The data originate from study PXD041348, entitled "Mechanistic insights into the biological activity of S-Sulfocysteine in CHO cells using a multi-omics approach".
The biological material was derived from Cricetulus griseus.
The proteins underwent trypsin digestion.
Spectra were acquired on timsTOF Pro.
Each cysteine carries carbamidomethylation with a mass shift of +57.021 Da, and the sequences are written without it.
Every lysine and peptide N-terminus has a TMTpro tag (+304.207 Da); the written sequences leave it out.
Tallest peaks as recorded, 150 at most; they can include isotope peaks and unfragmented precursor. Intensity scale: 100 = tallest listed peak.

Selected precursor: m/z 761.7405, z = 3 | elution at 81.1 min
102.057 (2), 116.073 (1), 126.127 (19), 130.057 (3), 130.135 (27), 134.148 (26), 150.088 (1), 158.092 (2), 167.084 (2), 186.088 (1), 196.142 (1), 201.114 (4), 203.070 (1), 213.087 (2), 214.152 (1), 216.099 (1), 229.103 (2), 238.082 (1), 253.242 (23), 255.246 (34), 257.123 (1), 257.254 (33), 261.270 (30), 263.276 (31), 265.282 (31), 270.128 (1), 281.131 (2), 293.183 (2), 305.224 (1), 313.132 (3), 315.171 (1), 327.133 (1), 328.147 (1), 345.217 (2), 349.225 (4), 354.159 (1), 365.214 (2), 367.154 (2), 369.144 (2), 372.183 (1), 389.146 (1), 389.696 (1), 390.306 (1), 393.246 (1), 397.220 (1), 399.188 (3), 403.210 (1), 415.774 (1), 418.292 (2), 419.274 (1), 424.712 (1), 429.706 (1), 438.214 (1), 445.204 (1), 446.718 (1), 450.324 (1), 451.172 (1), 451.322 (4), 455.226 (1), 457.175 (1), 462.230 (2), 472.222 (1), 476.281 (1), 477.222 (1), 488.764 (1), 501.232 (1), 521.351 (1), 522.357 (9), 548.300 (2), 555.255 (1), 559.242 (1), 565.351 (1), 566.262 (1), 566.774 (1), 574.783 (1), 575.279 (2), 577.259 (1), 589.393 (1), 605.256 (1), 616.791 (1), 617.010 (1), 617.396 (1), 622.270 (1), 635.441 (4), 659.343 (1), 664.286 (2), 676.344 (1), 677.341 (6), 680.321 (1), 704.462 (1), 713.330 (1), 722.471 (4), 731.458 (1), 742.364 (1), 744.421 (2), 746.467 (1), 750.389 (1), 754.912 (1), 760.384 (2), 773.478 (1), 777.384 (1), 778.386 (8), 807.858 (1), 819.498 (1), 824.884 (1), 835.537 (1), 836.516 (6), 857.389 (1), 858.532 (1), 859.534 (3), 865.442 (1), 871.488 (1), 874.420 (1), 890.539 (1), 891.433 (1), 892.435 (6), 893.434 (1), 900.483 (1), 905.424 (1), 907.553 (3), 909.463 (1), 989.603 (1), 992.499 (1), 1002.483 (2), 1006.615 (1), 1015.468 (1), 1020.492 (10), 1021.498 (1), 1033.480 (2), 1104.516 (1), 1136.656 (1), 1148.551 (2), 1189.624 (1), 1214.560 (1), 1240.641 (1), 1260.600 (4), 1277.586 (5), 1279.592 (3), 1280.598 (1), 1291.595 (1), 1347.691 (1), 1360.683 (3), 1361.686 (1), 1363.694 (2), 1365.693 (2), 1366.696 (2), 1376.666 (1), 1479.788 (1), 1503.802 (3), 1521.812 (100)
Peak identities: 451.322: y1, 522.357: y2, 635.441: y3, 722.471: y4, 836.516: y5, 907.553: y6, 1006.615: y7, 548.300: b2, 677.341: b3, 778.386: b4, 892.435: b5, 1020.492: b6, 1148.551: b7, 1277.586: b8, 1376.666: b9, 704.462: y4-H2O, 989.603: y7-NH3, 874.420: b5-H2O, 1002.483: b6-H2O, 992.499: a6, 126.127: tag reporter, 130.135: tag reporter, 134.148: tag reporter, 893.434: b5 iso1, 1021.498: b6 iso1
Best candidate: NEETNQQEVANSLAK
Chance of being right: 0.99
Mods: only the fixed ones
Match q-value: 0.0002
Protein match: DnaJ homolog subfamily C member 13 isoform X2 (Dnajc13, A0A9J7K856)
Residues: 1584-1598
Species: Cricetulus griseus
Another precursor seems to contribute: LAQQISDEASR [z=2] - 462.230: y4, 577.259: y5, 617.396: b3, 664.286: y6, 858.532: b5